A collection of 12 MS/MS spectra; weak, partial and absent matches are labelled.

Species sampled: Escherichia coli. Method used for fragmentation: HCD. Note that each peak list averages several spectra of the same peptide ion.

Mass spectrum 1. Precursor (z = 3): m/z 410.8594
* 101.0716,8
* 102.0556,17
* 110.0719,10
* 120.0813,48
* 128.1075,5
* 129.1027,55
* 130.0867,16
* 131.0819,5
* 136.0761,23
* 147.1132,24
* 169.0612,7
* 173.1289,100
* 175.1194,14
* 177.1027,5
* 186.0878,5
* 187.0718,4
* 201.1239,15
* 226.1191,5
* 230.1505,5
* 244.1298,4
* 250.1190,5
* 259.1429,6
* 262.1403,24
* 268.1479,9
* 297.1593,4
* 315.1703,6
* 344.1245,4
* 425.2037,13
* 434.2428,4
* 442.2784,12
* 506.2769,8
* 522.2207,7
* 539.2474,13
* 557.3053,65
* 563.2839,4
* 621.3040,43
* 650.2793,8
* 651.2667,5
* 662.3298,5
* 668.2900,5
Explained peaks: {"immonium E": 102.06, "immonium F": 120.08, "y1-18": 129.10, "y1-17": 130.09, "immonium Y": 136.08, "y1": 147.11, "b2": 230.15, "y2-18": 244.13, "y2": 262.14, "int KEG-18": 297.16, "int KEG": 315.17, "y3": 425.20, "y4-17": 522.22, "y4": 539.25, "b5": 563.28, "y5-18": 650.28, "y5-17": 651.27, "y5": 668.29}
Matches:
#1 TKEGFENYDK | firm, 99%
Elemental formula: C54H79N13O20; Explained intensity: 45%; Stretches of unproven order: T1-K2, E3-F5

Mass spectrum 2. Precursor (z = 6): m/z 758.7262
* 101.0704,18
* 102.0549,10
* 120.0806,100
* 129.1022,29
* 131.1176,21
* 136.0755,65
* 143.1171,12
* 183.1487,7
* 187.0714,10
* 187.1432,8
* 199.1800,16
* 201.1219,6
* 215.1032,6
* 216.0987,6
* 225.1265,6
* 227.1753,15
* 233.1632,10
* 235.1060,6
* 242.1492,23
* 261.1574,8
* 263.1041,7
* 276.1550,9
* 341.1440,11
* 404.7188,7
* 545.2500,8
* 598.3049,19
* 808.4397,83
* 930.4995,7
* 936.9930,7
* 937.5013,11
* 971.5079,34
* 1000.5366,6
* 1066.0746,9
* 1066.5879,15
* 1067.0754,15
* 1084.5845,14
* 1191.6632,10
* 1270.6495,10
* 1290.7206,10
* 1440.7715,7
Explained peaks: {"immonium Q": 101.07, "immonium E": 102.05, "immonium F": 120.08, "immonium Y": 136.08, "int GE": 187.07, "int SL": 201.12, "int VD": 215.10, "int FL-28": 233.16, "int DF-28": 235.11, "int FL": 261.16, "int DF": 263.10, "int PDQ": 341.14, "y8^2": 404.72, "y6": 598.30, "y8": 808.44, "b17^2": 936.99, "b17^2 13C": 937.50, "y9": 971.51, "y10-18": 1066.59, "y10": 1084.58, "y12": 1270.65, "y14": 1440.77}
Matches:
#1 SREKPTFLVANKTDGLDPDQAVVDFYSLGLGEIYPIAASHGR | tentative, 60%
#2 something else | tentative, 40%

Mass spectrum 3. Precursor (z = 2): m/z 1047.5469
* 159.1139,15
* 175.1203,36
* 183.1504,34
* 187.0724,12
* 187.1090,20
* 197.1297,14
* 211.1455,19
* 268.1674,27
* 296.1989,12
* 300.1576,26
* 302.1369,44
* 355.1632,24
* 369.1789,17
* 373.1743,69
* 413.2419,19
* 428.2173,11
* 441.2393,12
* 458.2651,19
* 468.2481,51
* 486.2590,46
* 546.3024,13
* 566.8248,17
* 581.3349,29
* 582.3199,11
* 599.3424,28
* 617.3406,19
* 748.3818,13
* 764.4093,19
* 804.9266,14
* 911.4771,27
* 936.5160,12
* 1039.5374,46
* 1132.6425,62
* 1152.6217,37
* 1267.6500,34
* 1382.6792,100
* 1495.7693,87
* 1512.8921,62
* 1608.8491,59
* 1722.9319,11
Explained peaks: {"a2": 159.11, "y1": 175.12, "int DA": 187.07, "b2": 187.11, "int DAL": 300.16, "b3": 302.14, "b4-18": 355.16, "b4": 373.17, "int DALL": 413.24, "a5": 458.27, "b5-18": 468.25, "b5": 486.26, "y4": 546.30, "b6-18": 581.33, "b6": 599.34, "y5": 617.34, "y12^2": 748.38, "y6": 764.41, "y13^2": 804.93, "y7": 911.48, "y8": 1039.54, "y9": 1152.62, "y10": 1267.65, "y11": 1382.68, "y12": 1495.77, "y13": 1608.85}
Matches:
#1 SVDALLIDDIQFFANKER | firm, 99%
Elemental formula: C94H148N24O30; Explained intensity: 74%; From protein: Chromosomal replication initiator protein DnaA (dnaA, P03004); Species: Escherichia coli; Stretches of unproven order: S1-V2, N15-E17

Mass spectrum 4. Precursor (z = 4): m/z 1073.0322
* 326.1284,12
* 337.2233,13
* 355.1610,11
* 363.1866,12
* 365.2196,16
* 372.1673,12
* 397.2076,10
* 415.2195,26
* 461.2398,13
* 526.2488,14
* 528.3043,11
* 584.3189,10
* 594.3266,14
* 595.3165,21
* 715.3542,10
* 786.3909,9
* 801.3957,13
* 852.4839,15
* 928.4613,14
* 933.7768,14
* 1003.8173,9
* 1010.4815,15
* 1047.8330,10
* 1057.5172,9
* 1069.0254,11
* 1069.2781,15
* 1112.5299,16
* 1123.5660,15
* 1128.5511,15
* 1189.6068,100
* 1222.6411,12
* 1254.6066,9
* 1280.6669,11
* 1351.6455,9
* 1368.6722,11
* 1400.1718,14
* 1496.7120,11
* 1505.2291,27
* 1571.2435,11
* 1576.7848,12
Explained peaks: {"int GHM": 326.13, "y3": 363.19, "b4-18": 397.21, "b4": 415.22, "y4": 526.25, "b5": 528.30, "y13^2": 801.40, "y23^3": 933.78, "y25^3": 1003.82, "b22^2": 1222.64, "y32^3": 1254.61, "b12": 1280.67, "y22^2": 1351.65, "y23^2": 1400.17, "y25-17^2": 1496.71, "y25^2": 1505.23}
Matches:
#1 SVLDILNSIGHMPLPPYIDRPDEDADRELYQTVYSEK | good, 90%
Elemental formula: C190H294N48O63S; Explained intensity: 35%; From protein: S-adenosylmethionine:tRNA ribosyltransferase-isomerase (queA, P0A7F9); Species: Escherichia coli; Stretches of unproven order: S1-D4, L6-M12, P13-L14, P16-D22, E23-D24, A25-V33, S35-K37

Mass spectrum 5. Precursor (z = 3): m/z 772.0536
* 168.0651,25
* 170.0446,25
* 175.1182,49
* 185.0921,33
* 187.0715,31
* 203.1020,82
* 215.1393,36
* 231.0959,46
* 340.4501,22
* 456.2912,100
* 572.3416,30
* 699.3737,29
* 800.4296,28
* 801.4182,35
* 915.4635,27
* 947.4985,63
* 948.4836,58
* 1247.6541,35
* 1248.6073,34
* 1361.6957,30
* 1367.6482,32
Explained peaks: {"y1": 175.12, "int GE": 187.07, "int ET-28": 203.10, "int TL": 215.14, "int ET": 231.10, "y4": 456.29, "y6": 699.37, "y7": 800.43, "y8": 947.50, "y11": 1248.61, "y12": 1361.70, "b12": 1367.65}
Matches:
#1 TQGETLWHISN[Deamidated]VFTNEPALR | good, 85%
#2 something else | speculative, 15%
Elemental formula: C103H156N28O33; Explained intensity: 66%; From protein: Acetylornithine/succinyldiaminopimelate aminotransferase (argD, P18335); Species: Escherichia coli; Stretches of unproven order: T1-H8, S10-V12, N15-E16, P17-L19

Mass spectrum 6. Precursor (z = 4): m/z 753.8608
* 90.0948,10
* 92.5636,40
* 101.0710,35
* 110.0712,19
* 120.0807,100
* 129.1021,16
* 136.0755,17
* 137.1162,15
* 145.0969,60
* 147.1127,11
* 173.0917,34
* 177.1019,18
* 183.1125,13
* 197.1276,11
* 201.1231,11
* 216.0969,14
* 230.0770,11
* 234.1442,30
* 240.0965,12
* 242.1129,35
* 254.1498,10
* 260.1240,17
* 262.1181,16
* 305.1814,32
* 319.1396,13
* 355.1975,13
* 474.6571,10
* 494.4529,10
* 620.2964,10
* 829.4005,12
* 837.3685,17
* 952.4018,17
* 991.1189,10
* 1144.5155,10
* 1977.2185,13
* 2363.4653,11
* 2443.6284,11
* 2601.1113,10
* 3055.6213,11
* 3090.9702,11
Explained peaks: {"immonium Q": 101.07, "immonium F": 120.08, "y1-18": 129.10, "a2": 145.10, "y1": 147.11, "b2": 173.09, "int SL-18": 183.11, "int SL": 201.12, "int TN": 216.10, "int ND": 230.08, "y2": 234.14, "b3-18": 242.11, "b3": 260.12, "int FN": 262.12, "y3": 305.18, "int GFN": 319.14, "b4-18": 355.20, "b9": 829.40, "y8": 837.37, "y9": 952.40}
Matches:
#1 TASLAQEGATSSAVGFNIQLNDCDTNVASK | good, 90%
Elemental formula: C124H202N36O49S; Explained intensity: 65%; From protein: Type-1 fimbrial protein, A chain (fimA, P04128); Species: Escherichia coli; Stretches of unproven order: T1-A2, L4-A9, T10-N21, C23-V27

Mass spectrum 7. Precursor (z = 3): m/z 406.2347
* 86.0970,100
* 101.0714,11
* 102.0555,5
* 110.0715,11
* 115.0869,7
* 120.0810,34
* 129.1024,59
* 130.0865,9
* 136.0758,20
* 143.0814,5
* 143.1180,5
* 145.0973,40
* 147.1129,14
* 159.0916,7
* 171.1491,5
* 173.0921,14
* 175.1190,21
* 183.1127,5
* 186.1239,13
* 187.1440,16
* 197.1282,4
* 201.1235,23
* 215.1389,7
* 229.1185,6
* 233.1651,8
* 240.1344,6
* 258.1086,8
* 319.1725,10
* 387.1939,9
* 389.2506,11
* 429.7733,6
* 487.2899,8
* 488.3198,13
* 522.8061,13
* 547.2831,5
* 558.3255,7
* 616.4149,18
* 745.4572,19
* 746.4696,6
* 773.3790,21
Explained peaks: {"immonium L/I": 86.10, "immonium E": 102.06, "int AA-28": 115.09, "int AA": 143.08, "a2": 145.10, "b2": 173.09, "y1": 175.12, "int VT-18": 183.11, "y3-18^2": 186.12, "int TI-28": 187.14, "int TI-18": 197.13, "int VT": 201.12, "int TI": 215.14, "int DI": 229.12, "int AAD": 258.11, "y3": 389.25, "y7^2": 429.77, "y8^2": 487.29, "y4": 488.32, "y9^2": 522.81, "y10^2": 558.33, "y5": 616.41, "y6": 745.46, "y6 13C": 746.47}
Matches:
#1 TAADIEKVTIR | firm, 99%
Elemental formula: C52H93N15O18; Explained intensity: 62%; From protein: 2-methylcitrate dehydratase (prpD, P77243); Species: Escherichia coli; Stretches of unproven order: T9-I10

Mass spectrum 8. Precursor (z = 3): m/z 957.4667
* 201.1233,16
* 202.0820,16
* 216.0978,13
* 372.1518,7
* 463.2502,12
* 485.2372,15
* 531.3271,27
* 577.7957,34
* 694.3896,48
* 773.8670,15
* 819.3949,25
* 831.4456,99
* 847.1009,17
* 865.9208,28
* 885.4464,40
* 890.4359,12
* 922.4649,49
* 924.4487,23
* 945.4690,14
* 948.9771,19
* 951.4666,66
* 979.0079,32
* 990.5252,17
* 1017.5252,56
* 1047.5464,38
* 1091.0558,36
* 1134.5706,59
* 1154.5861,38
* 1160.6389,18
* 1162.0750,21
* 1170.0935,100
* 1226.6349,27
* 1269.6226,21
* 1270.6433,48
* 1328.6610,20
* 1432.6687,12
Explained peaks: {"int SI": 201.12, "y5": 531.33, "y9^2": 577.80, "y6": 694.39, "y12^2": 773.87, "y7": 831.45, "y22^3": 847.10, "y14^2": 865.92, "y23^3": 885.45, "y15^2": 922.46, "p-18^3": 951.47, "y16^2": 979.01, "y8": 1017.53, "y17^2": 1047.55, "y18^2": 1091.06, "y19^2": 1134.57, "y9": 1154.59, "y20^2": 1170.09, "y21^2": 1226.63, "y10": 1269.62, "y11": 1432.67}
Matches:
#1 TN[Deamidated]N[Deamidated]SIASSHILALNYDHWHYSVVAR | firm, 99%
Elemental formula: C128H188N36O40; Explained intensity: 75%; From protein: Nucleoside-specific channel-forming protein Tsx (tsx, P0A927); Species: Escherichia coli; Stretches of unproven order: T1-N2, A12-L13, S21-R25

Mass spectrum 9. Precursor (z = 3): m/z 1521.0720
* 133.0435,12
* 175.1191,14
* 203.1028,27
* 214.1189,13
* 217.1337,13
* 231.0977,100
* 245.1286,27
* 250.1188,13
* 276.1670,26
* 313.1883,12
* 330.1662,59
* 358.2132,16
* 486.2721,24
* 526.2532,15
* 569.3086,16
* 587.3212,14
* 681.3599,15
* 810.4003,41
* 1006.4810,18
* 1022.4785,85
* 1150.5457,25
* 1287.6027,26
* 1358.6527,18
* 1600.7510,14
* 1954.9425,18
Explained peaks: {"immonium C(cam)": 133.04, "y1": 175.12, "int VN": 214.12, "int PF-28": 217.13, "b2": 231.10, "int PF": 245.13, "y2": 276.17, "int VVN": 313.19, "b3": 330.17, "int PFI": 358.21, "int PFIQ": 486.27, "b5-17": 526.25, "int PFIQT": 587.32, "y5": 681.36, "y6": 810.40, "y18^2": 1006.48, "y8": 1022.48, "y9": 1150.55, "y10": 1287.60, "y11": 1358.65, "y13": 1600.75, "y17": 1954.94}
Matches:
#1 TEVVNYC[Carbamidomethyl]TEAPFIQTLC[Carbamidomethyl]PTLVLGPGSINQAHQPDEYLETR | good, 90%
Elemental formula: C200H310N52O66S2; Explained intensity: 91%; From protein: Acetylornithine deacetylase (argE, P23908); Species: Escherichia coli; Stretches of unproven order: T1-E2, V4-L22, P24-I27, N28-Q29, P33-D34, Y36-E38

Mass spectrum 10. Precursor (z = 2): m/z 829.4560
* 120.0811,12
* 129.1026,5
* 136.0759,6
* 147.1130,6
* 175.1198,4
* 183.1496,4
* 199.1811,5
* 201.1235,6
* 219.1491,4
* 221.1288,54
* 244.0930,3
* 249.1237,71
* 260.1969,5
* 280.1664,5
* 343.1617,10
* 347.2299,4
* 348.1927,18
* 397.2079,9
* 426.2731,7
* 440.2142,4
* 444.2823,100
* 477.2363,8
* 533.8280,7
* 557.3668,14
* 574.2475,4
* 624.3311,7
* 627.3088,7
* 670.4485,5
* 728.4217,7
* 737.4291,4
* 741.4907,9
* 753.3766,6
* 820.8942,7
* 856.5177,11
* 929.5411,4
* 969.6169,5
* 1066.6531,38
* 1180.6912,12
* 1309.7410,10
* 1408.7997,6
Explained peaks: {"immonium F": 120.08, "y1-18": 129.10, "y1": 147.11, "int SL": 201.12, "a2": 221.13, "b2": 249.12, "y2": 260.20, "y3": 347.23, "b3": 348.19, "int PLDA": 397.21, "y4-18": 426.27, "y4": 444.28, "b4": 477.24, "y10^2": 533.83, "y5": 557.37, "b5-18": 574.25, "y6": 670.45, "y7": 741.49, "y8": 856.52, "y10": 1066.65}
Matches:
#1 TFVEN[Deamidated]PLDALIPSLK | firm, 99%
Elemental formula: C77H124N16O24; Explained intensity: 77%; From protein: Histidine-binding periplasmic protein (hisJ, P0AEU0); Species: Escherichia coli; Stretches of unproven order: T1-F2, P6-L7

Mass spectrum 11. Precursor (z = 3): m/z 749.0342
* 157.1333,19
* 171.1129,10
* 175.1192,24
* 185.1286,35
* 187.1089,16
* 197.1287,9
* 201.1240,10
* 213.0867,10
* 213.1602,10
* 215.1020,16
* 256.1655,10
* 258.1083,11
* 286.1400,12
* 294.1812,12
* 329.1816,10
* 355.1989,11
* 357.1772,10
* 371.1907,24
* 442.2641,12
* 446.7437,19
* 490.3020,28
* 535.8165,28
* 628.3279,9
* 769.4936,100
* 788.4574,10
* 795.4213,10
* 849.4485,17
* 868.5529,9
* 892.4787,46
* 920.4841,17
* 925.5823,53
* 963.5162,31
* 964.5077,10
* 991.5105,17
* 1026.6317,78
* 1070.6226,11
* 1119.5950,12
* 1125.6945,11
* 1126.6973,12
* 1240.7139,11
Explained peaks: {"y2-17": 201.12, "b4-18": 355.20, "y8^2": 446.74, "y7": 795.42, "y8": 892.48, "y9": 963.52, "y9 13C": 964.51, "y11": 1119.60}
Matches:
#1 TGTLFAMEQM[Oxidation]GVAPDLTTFAK | speculative, 30%
#2 TGTLFAM[Oxidation]EQMGVAPDLTTFAK | speculative, 25%
#3 something else | tentative, 45%
These differ only in where the modification sits.

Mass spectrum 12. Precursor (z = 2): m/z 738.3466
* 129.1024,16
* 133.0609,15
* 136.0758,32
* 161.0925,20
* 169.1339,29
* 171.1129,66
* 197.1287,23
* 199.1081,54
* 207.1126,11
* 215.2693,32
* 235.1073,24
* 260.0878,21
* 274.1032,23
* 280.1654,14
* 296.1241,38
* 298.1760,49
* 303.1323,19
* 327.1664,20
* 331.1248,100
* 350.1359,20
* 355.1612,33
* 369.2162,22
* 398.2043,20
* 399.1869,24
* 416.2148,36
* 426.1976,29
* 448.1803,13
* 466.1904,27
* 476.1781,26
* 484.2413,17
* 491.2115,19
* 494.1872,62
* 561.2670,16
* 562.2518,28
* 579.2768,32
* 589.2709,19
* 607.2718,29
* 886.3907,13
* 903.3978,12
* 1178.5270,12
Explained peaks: {"y2": 161.09, "a2": 171.11, "b2": 199.11, "int ADS": 274.10, "b3-18": 280.17, "b3": 298.18, "b4": 369.22, "b5": 484.24, "b9": 886.39, "y12": 1178.53}
Matches:
#1 TPVADSEADKETAAA | good, 90%
Elemental formula: C60H98N16O27; Explained intensity: 26%; From protein: Flagellar hook-associated protein 3 (flgL, P29744); Species: Escherichia coli; Stretches of unproven order: T1-P2, S6-D9, K10-A13